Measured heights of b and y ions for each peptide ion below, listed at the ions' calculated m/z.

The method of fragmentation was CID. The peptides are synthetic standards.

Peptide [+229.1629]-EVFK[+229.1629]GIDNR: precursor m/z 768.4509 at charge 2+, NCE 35
289.162 0.43 y2
359.213 0.07 b1
404.189 0.02 y3
458.281 0.04 b2
481.807 0.02 b4++
510.318 0.01 b5++
539.814 0.01 y7++
566.860 0.02 b6++
574.294 0.05 y5
589.348 0.12 y8++
605.350 0.03 b3
624.374 0.16 b7++
681.395 0.07 b8++
931.552 0.04 y6
962.608 0.07 b4
1019.629 0.03 b5
1078.621 0.05 y7
1132.713 0.04 b6
1177.689 0.06 y8
1247.740 1.00 b7
1361.783 0.07 b8

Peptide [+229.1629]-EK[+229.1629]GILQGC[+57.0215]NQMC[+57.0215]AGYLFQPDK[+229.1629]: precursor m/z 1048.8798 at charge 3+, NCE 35
359.213 0.05 b1
376.276 0.35 y1
443.792 0.04 b4++
488.787 0.02 y6++
491.303 0.05 y2
500.334 0.02 b5++
564.363 0.08 b6++
570.319 0.05 y7++
588.355 0.73 y3
592.874 0.04 b7++
598.829 0.01 y8++
672.889 0.05 b8++
714.363 0.01 y10++
716.414 0.15 y4
729.911 0.13 b9++
773.492 0.05 b3
779.883 0.14 y11++
793.940 0.42 b10++
843.913 0.02 y12++
859.460 0.38 b11++
863.482 0.50 y5
886.576 0.13 b4
900.934 0.02 y13++
939.475 0.45 b12++
974.994 0.36 b13++
976.567 0.44 y6
980.949 0.05 y14++
999.660 0.27 b5
1003.505 0.57 b14++
1009.460 0.06 y15++
1073.490 0.01 y16++
1085.036 0.85 b15++
1127.719 0.23 b6
1130.031 0.01 y17++
1139.630 0.13 y7
1141.578 0.89 b16++
1184.740 0.06 b7
1196.651 0.33 y8
1215.113 0.27 b17++
1267.688 0.17 y9
1279.142 1.00 b18++
1327.668 0.02 b19++
1344.771 0.04 b8
1385.182 0.12 b20++
1393.713 0.05 y20++
1427.719 0.13 y10
1458.814 0.07 b9
1558.760 0.06 y11
1586.872 0.06 b10
1686.818 0.02 y12
1717.913 0.04 b11

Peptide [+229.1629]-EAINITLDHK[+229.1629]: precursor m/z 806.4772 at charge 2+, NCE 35
359.213 0.11 b1
376.276 0.15 y1
430.250 0.15 b2
513.335 1.00 y2
543.334 0.15 b3
618.843 0.02 b9++
627.374 0.04 y9++
628.362 0.10 y3
657.377 0.20 b4
741.446 0.07 y4
770.461 0.23 b5
842.493 0.18 y5
871.509 0.09 b6
955.577 0.07 y6
984.593 0.05 b7
1069.620 0.17 y7
1099.620 0.91 b8
1182.704 0.06 y8
1236.679 0.06 b9
1253.741 0.08 y9

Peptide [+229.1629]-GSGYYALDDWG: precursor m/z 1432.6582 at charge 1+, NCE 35
431.245 0.01 b3
594.308 0.10 b4
757.372 0.18 b5
828.409 0.21 b6
941.493 0.16 b7
1056.520 0.59 b8
1171.547 1.00 b9
1357.626 0.20 b10

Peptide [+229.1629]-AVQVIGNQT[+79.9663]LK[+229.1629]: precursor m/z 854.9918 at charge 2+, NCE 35
301.207 0.06 b1
376.276 0.31 y1
400.276 0.10 b2
489.360 0.45 y2
528.334 0.21 b3
591.328 0.02 y8++
627.403 0.27 b4
655.358 0.03 y9++
670.374 0.02 y3
740.487 0.40 b5
797.508 1.00 b6
798.432 0.24 y4
911.551 0.10 b7
912.475 0.05 y5
969.497 0.22 y6
1039.610 0.10 b8
1082.581 0.11 y7
1181.649 0.05 y8
1220.624 0.01 b9
1333.708 0.06 b10
1408.776 0.04 y10

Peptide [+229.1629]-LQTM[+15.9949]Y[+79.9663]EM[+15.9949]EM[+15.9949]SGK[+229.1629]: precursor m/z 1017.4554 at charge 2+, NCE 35
343.254 0.44 b1
376.276 0.41 y1
433.297 0.81 y2
471.313 0.76 b2
472.225 0.14 y6++
520.329 0.52 y3
572.361 0.37 b3
658.261 0.05 y8++
667.365 0.71 y4
719.396 0.22 b4
782.303 0.09 y10++
796.407 0.25 y5
846.332 0.08 y11++
943.443 1.00 y6
962.426 0.42 b5
1072.485 0.06 y7
1091.468 0.72 b6
1238.504 0.07 b7
1315.515 0.19 y8
1367.546 0.43 b8
1462.550 0.12 y9
1514.582 0.35 b9
1563.598 0.35 y10
1601.614 0.06 b10
1658.635 0.08 b11
1691.656 0.02 y11

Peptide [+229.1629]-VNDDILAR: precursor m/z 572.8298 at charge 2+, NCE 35
175.119 0.11 y1
246.156 0.01 y2
329.239 0.08 b1
359.240 0.03 y3
443.282 0.04 b2
472.324 0.97 y4
558.308 0.56 b3
587.351 0.46 y5
673.335 1.00 b4
702.378 0.03 y6
786.419 0.24 b5
816.421 0.14 y7
899.504 0.20 b6
970.541 0.24 b7

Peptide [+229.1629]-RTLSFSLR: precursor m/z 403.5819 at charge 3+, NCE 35
175.119 0.33 y1
188.121 0.01 y3++
193.639 0.14 b1++
244.163 0.08 b2++
261.655 0.04 y4++
288.203 0.06 y2
300.705 0.06 b3++
305.171 0.02 y5++
344.221 0.18 b4++
361.713 0.01 y6++
375.235 0.40 y3
386.271 0.07 b1
417.755 0.06 b5++
461.271 0.91 b6++
517.813 1.00 b7++
522.303 0.41 y4
609.336 0.33 y5
722.420 0.10 y6
823.467 0.05 y7
921.536 0.09 b6

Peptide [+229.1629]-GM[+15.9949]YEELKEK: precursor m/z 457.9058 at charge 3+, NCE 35
147.113 0.08 y1
202.629 0.03 y3++
259.171 0.23 y4++
276.155 0.11 y2
287.192 0.09 b1
323.692 0.09 y5++
388.213 0.17 y6++
404.250 0.47 y3
434.227 1.00 b2
469.745 0.06 y7++
517.334 0.45 y4
543.263 0.14 y8++
548.781 0.05 b7++
597.290 0.61 b3
613.302 0.58 b8++
646.377 0.59 y5
726.333 0.18 b4
775.420 0.09 y6
855.376 0.14 b5
968.460 0.12 b6

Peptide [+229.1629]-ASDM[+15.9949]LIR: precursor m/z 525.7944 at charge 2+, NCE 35
175.119 0.09 y1
288.203 0.01 y2
301.207 0.05 b1
388.239 0.02 b2
401.287 0.06 y3
503.266 1.00 b3
548.323 0.55 y4
650.302 0.05 b4
750.381 0.04 y6
763.386 0.12 b5
876.470 0.17 b6